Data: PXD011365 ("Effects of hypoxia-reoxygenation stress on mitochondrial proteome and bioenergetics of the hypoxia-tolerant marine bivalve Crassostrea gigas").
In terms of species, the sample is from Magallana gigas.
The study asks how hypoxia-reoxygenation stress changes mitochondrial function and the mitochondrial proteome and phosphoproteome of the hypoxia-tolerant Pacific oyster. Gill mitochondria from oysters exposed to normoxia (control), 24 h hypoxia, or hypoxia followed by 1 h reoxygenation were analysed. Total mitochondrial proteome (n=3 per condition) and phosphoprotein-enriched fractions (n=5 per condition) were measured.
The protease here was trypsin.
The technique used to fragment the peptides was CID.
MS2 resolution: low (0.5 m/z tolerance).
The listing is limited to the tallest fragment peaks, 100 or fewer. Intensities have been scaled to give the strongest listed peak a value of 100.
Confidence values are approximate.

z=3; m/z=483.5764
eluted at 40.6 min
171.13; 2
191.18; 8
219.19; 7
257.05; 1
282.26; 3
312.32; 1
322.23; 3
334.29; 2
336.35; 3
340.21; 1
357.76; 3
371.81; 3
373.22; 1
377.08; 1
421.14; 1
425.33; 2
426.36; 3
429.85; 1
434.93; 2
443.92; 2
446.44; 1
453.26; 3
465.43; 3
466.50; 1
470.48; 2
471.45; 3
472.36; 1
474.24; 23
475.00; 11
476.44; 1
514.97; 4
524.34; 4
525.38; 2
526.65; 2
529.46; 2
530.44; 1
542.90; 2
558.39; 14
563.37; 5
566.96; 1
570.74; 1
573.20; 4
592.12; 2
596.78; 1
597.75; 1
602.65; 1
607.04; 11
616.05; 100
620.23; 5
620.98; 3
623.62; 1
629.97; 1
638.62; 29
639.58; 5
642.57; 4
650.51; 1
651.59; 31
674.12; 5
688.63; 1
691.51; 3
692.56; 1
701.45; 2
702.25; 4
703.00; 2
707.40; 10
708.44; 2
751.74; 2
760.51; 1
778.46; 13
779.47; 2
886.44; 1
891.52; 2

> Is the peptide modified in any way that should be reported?
No modification to report.

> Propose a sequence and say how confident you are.
  FADSHIAGSPFTAK, 0.99

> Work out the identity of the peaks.
| m/z | ion |
|---|---|
| 563.37 | y5 |
| 282.26 | y5^2 |
| 707.40 | y7 |
| 778.46 | y8 |
| 514.97 | y10^2 |
| 616.05 | y12^2 |
| 651.59 | y13^2 |
| 219.19 | b2 |
| 336.35 | b6^2 |
| 371.81 | b7^2 |
| 607.04 | y12-18^2 |
| 191.18 | a2 |
| 558.39 | y11^2 or b5 |
| 708.44 | y7 isotope |
| 779.47 | y8 isotope |

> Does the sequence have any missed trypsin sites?
No, none.

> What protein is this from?
Filamin-C (CGI_10003521, K1PW06), residues 2291 to 2304 (shared; other genes: 2).

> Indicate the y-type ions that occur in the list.
y5, y7, y8, y10, y12 and y13.

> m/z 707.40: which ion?
Peak at m/z 707.40, assigned y7: the last 7 residues (GSPFTAK), charge 1+.